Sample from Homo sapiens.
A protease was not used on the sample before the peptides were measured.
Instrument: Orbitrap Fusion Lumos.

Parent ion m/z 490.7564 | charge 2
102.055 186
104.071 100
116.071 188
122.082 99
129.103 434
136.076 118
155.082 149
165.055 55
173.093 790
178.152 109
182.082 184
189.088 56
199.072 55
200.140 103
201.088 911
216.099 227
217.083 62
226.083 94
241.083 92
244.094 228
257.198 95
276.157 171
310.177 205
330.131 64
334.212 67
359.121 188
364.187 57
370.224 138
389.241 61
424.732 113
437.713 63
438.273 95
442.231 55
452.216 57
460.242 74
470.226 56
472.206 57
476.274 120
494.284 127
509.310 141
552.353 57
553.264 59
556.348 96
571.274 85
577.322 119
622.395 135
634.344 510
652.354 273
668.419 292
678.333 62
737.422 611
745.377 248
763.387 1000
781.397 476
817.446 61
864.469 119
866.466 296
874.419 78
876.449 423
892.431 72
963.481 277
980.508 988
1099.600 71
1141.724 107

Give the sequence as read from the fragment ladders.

Precursor m/z 490.7564 at 2+ works out to 979.498 Da neutral mass.

y series, read from the C-terminus, starting from water plus a proton (19.018):
y1 182.082: +163.064 = Y
y2 310.177: +128.095 = K
y3 438.273: +128.096 = K
y4 509.310: +71.037 = A
y5 622.395: +113.085 = L/I
y6 737.422: +115.027 = D
y7 866.466: +129.044 = E
Gap from the last y ion to MH+: 114.04 = N

The b series goes from the N-terminus, and its starting value is a proton (1.007):
b2 244.094: +243.087 = a gap, perhaps D + Q, or E + N, or G + W
b3 359.121: +115.027 = D
b4 472.206: +113.085 = L/I

This spectrum was matched to NEDLAKKY, which has a computed mass of 979.497 Da. Caveat: nothing in these steps tells L from I.

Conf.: firm
Matched peaks:
980.508  parent
737.422  y6
866.466  y7
244.094  b2
216.099  a2
310.177  y2
359.121  b3
102.055  Imm-E
182.082  y1
509.310  y4
622.395  y5
136.076  Imm-Y
424.732  y7-H2O 2+
438.273  y3
226.083  b2-H2O
472.206  b4